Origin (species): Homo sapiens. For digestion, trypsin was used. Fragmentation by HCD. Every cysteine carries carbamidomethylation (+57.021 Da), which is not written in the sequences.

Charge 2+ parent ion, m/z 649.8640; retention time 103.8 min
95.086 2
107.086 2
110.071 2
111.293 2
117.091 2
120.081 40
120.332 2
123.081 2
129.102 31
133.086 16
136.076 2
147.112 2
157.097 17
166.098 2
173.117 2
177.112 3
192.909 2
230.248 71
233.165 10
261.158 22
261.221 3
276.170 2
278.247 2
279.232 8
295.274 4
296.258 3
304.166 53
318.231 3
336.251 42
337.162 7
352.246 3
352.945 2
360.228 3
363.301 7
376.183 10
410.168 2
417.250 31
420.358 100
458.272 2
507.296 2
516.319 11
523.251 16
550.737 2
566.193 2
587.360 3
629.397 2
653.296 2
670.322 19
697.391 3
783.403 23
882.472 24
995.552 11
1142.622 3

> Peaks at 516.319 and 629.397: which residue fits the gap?
Spacing 113.078 -> leucine or isoleucine (L/I), residue mass 113.084.

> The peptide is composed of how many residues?
Residue count: 10.

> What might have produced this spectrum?
[Carbamyl]-LFLVLFFDNK - almost certain

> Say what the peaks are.
120.081 is imm. F, 129.102 is a_1, 147.112 is y_1, 157.097 is b_1, 261.158 is y_2, 276.170 is a_2, 304.166 is b_2, 360.228 is internal FLV, 376.183 is y_3, 410.168 is internal FFD, 417.250 is b_3, 507.296 is internal VLFF, 516.319 is b_4, 523.251 is y_4, 629.397 is b_5, 653.296 is y_5-NH3, 670.322 is y_5, 783.403 is y_6, 882.472 is y_7, 995.552 is y_8, 1142.622 is y_9

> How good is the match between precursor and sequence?
Error in ppm: +4.9 (calculated m/z 649.8608).

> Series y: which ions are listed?
y1, y2, y3, y4, y5, y6, y7, y8 and y9.